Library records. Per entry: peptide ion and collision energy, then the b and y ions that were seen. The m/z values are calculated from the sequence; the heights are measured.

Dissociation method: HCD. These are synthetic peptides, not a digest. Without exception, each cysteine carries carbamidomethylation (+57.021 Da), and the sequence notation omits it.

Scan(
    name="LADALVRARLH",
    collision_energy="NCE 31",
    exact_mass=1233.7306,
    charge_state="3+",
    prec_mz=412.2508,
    m_z=[156.0768, 185.1284, 269.1608, 300.1554, 432.7800, 468.2985, 496.2990, 525.8120, 561.3306],
    h=[0.150, 0.080, 0.030, 0.020, 0.020, 0.340, 0.030, 0.650, 1.000],
    assignment=["y1", "b2", "y2", "b3", "y7++", "y8++", "y4", "y9++", "y10++"]
)

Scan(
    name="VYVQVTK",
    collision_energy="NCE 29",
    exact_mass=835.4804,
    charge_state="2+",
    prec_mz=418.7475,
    m_z=[147.1128, 248.1605, 263.1390, 347.2289, 369.2133, 475.2875, 490.2660, 574.3559, 737.4192],
    h=[0.160, 0.190, 0.260, 0.270, 0.020, 0.200, 0.020, 1.000, 0.640],
    assignment=["y1", "y2", "b2", "y3", "y6++", "y4", "b4", "y5", "y6"]
)

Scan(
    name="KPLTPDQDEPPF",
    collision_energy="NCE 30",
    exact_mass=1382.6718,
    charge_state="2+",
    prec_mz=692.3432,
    m_z=[166.0863, 226.1550, 263.1390, 339.2391, 360.1918, 440.2867, 448.2296, 512.7509, 537.3395, 561.2773, 609.8037, 652.3665, 780.4250, 895.4520, 944.3996, 1024.4945, 1121.5474],
    h=[0.010, 0.020, 0.420, 0.030, 1.000, 0.140, 0.020, 0.030, 0.010, 0.050, 0.010, 0.040, 0.030, 0.090, 0.020, 0.440, 0.040],
    assignment=["y1", "b2", "y2", "b3", "y3", "b4", "b8++", "b9++", "b5", "b10++", "b11++", "b6", "b7", "b8", "y8", "b9", "b10"]
)

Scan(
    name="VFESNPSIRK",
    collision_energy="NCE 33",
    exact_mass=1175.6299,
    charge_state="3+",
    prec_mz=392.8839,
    m_z=[147.1128, 247.1441, 300.6950, 303.2139, 416.2980, 465.7538, 503.3300, 600.3828, 714.4257, 801.4577, 930.5003],
    h=[0.270, 0.050, 0.160, 0.050, 0.100, 0.100, 0.220, 1.000, 0.120, 0.460, 0.100],
    assignment=["y1", "b2", "y5++", "y2", "y3", "y8++", "y4", "y5", "y6", "y7", "y8"]
)

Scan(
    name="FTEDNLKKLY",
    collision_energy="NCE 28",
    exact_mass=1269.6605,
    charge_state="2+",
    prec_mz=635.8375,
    m_z=[182.0812, 249.1234, 295.1652, 378.1660, 423.2602, 447.2582, 488.7585, 493.1929, 511.7795, 545.3006, 551.3552, 562.3033, 607.2358, 664.4392, 720.3199, 778.4822, 848.4149, 893.5091, 976.5098, 1022.5517, 1089.5939, 1123.5994],
    h=[0.423, 0.461, 0.385, 0.038, 0.308, 0.038, 0.154, 0.115, 0.385, 1.000, 0.192, 0.846, 0.077, 0.077, 0.115, 0.231, 0.077, 0.308, 0.423, 0.654, 0.154, 0.192],
    assignment=["y1", "b2", "y2", "b3", "y3", "y7++", "b8++", "b4", "y8++", "b9++", "y4", "y9++", "b5", "y5", "b6", "y6", "b7", "y7", "b8", "y8", "b9", "y9"]
)

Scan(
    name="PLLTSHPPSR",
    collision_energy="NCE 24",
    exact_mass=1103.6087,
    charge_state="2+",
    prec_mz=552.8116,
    m_z=[175.1190, 211.1441, 324.2282, 359.2037, 391.2012, 425.2758, 447.7432, 456.2565, 504.2853, 512.3079, 593.3154, 649.3668, 680.3475, 746.4196, 781.3951, 894.4792, 1007.5632],
    h=[0.090, 0.430, 0.220, 0.080, 0.030, 0.080, 0.590, 1.000, 0.260, 0.100, 0.290, 0.570, 0.280, 0.040, 0.630, 0.440, 0.030],
    assignment=["y1", "b2", "b3", "y3", "y7++", "b4", "y8++", "y4", "y9++", "b5", "y5", "b6", "y6", "b7", "y7", "y8", "y9"]
)

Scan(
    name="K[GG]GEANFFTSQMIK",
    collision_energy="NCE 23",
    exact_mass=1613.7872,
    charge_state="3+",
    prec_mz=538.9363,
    m_z=[147.1128, 260.1969, 307.6483, 354.1915, 381.1825, 427.7257, 429.2092, 454.7167, 500.2463, 501.2599, 505.2405, 519.2960, 606.3279, 612.7858, 614.2892, 678.3061, 707.3756, 734.8481, 761.3577, 854.4440, 908.4261, 1001.5125],
    h=[0.110, 0.040, 0.030, 0.100, 0.110, 0.100, 0.030, 0.070, 0.040, 0.080, 0.090, 0.040, 0.290, 0.020, 0.410, 0.050, 1.000, 0.030, 0.720, 0.330, 0.070, 0.040],
    assignment=["y1", "y2", "b5++", "y6++", "b6++", "y7++", "b3", "b7++", "b4", "y8++", "b8++", "y4", "y5", "b10++", "b5", "b11++", "y6", "b12++", "b6", "y7", "b7", "y8"]
)

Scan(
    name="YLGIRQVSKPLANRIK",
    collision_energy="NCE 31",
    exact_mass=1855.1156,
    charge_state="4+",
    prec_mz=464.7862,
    m_z=[147.1128, 277.1547, 301.1927, 406.2610, 470.3085, 470.6282, 508.3228, 513.8246, 527.3300, 530.3409, 565.0247, 601.3780, 714.4621, 811.5148],
    h=[0.030, 0.070, 0.020, 0.550, 0.030, 0.010, 0.020, 0.010, 1.000, 0.040, 0.420, 0.160, 0.080, 0.220],
    assignment=["y1", "b2", "y5++", "y7++", "y8++", "y12+++", "y13+++", "y9++", "y14+++", "y4", "y15+++", "y5", "y6", "y7"]
)

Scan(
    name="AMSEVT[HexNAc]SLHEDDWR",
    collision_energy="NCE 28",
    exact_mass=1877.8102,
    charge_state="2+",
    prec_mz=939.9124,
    m_z=[175.1190, 203.0849, 290.1169, 361.1983, 419.1595, 476.2252, 518.2279, 580.2686, 591.2521, 720.2947, 838.8735, 857.3536, 970.4377, 1057.4697, 1159.5299, 1361.5968, 1676.7399],
    h=[0.020, 0.040, 0.020, 0.420, 0.050, 0.040, 0.020, 0.020, 0.040, 0.060, 1.000, 0.150, 0.050, 0.100, 0.090, 0.020, 0.250],
    assignment=["y1", "b2", "b3", "y2", "b4", "y3", "b5", "b9++", "y4", "y5", "y12++", "y6", "y7", "y8", "b9", "y9", "y12"]
)

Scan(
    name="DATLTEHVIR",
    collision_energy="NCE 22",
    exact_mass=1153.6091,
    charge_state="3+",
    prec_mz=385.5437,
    m_z=[175.1190, 187.0713, 262.6688, 288.1190, 288.2030, 327.1901, 377.7140, 387.2714, 434.2560, 484.7798, 520.2984, 524.3303, 653.3729, 754.4206],
    h=[0.040, 0.270, 0.080, 0.050, 0.060, 0.050, 0.490, 0.090, 0.480, 1.000, 0.050, 0.100, 0.070, 0.230],
    assignment=["y1", "b2", "y4++", "b3", "y2", "y5++", "y6++", "y3", "y7++", "y8++", "y9++", "y4", "y5", "y6"]
)